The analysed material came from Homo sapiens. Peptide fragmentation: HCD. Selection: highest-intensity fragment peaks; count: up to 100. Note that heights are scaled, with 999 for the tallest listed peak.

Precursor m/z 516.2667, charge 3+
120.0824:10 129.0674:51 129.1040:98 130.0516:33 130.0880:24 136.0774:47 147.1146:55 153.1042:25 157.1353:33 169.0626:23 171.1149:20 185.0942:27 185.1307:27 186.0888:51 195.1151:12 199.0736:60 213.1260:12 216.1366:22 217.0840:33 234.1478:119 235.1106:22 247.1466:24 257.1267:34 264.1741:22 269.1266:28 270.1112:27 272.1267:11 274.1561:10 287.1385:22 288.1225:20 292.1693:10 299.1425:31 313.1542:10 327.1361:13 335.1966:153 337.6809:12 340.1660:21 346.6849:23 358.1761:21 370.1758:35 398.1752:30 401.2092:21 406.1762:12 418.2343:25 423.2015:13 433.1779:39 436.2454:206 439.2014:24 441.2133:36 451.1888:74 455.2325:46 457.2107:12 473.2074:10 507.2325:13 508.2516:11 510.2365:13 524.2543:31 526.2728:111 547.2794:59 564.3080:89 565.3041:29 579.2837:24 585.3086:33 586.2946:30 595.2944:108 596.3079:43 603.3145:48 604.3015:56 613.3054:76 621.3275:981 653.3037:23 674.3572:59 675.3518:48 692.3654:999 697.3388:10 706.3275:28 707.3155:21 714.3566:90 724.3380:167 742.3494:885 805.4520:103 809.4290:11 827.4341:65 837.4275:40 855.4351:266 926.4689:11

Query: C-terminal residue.
Lysine, symbol K.

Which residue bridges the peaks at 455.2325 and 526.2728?
The spacing of 71.0403 matches alanine (A), whose residue mass is 71.0371.

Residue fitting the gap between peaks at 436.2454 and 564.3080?
They sit 128.0626 apart, and that matches glutamine (Q) (residue mass 128.0586).

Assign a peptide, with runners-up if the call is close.
KYYASEIAGQTTSK [0.99]

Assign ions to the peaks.
y1 = 147.1146, y2 = 234.1478, y3 = 335.1966, y4 = 436.2454, y5 = 564.3080, y6 = 621.3275, y7 = 692.3654, y7^2 = 346.6849, y8 = 805.4520, b2 = 292.1693, b3 = 455.2325, b4 = 526.2728, b5 = 613.3054, b6 = 742.3494, b7 = 855.4351, b8 = 926.4689, y1-18 = 129.1040, y1-17 = 130.0880, y2-18 = 216.1366, y4-18 = 418.2343, y5-17 = 547.2794, y6-18 = 603.3145, y6-17 = 604.3015, y7-18 = 674.3572, y7-18^2 = 337.6809, b2-18 = 274.1561, b5-18 = 595.2944, b6-18 = 724.3380, b7-18 = 837.4275, a2 = 264.1741, a5 = 585.3086, a6 = 714.3566, a7 = 827.4341, internal AG = 129.0674, internal IA-28 = 157.1353, internal IA = 185.1307, internal GQ = 186.0888, internal SE-18 = 199.0736, internal SE = 217.0840, internal YA = 235.1106, internal AGQ = 257.1267, internal GQT-18 = 269.1266, internal ASE-18 = 270.1112, internal GQT = 287.1385, internal ASE = 288.1225, internal YY-28 = 299.1425, internal YY = 327.1361, internal AGQT = 358.1761, internal YYA = 398.1752, internal ASEI = 401.2092, internal YASE = 451.1888, immonium Y = 136.0774

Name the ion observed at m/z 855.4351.
m/z 855.4351: b7, the first 7 residues (KYYASEI), charge 1+.

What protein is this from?
Short/branched chain specific acyl-CoA dehydrogenase, mitochondrial (ACADSB, P45954), residues 371 to 384.